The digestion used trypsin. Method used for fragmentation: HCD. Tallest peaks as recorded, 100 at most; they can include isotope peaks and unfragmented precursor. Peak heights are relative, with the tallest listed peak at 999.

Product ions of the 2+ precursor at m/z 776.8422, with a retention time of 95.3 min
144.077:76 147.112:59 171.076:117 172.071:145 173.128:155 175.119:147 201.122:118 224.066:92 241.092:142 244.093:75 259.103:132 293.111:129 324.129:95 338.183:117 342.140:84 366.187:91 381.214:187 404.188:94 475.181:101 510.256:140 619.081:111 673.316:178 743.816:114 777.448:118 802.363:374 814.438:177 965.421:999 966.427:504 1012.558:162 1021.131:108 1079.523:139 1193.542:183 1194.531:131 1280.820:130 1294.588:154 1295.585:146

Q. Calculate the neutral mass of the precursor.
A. Result 1551.670 Da; calc: (m/z − 1.00728) × 2.

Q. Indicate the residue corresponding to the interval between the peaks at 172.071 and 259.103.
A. Observed 87.032, residue mass 87.032, matched to serine (S).

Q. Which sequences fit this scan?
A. NGSTDIYEYESFK - 99%

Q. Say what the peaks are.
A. a2 (144.08); y1 (147.11); b2 (172.07); b3-H2O (241.09); b3 (259.10); internal-YE (293.11); b4-H2O (342.14); y3 (381.21); b5 (475.18); y4 (510.26); y5 (673.32); y6 (802.36); y7 (965.42); y7 isotope (966.43); y9 (1193.54); y10 (1294.59); y10 isotope (1295.59)

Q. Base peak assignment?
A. m/z 965.421 = y7; the last 7 residues (YEYESFK), charge 1+.

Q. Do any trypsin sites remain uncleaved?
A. None were missed.

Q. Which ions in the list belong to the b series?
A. b2, b3 and b5.